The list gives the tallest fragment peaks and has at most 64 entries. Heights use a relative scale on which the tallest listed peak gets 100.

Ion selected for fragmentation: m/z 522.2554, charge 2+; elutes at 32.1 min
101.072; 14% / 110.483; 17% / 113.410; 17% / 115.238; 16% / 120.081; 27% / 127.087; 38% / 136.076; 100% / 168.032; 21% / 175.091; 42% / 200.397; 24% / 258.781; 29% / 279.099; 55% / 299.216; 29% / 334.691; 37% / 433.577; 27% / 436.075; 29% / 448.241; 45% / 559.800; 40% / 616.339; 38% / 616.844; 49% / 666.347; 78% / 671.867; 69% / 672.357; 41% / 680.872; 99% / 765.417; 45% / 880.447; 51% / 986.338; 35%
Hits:
1. YDVFDVTGK (prob. 75%)
Labelled peaks: imm. F 120.08, imm. Y 136.08, b2 279.10, y6 666.35, y7 765.42, y8 880.45

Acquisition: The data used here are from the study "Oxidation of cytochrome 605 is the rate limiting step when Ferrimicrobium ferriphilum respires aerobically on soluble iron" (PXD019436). Species sampled: Ferrimicrobium acidiphilum DSM 19497. Recorded for this sample: strain: DSM 19497; material: cells. The digestion used trypsin. MS/MS on Orbitrap Fusion, fragmentation by HCD.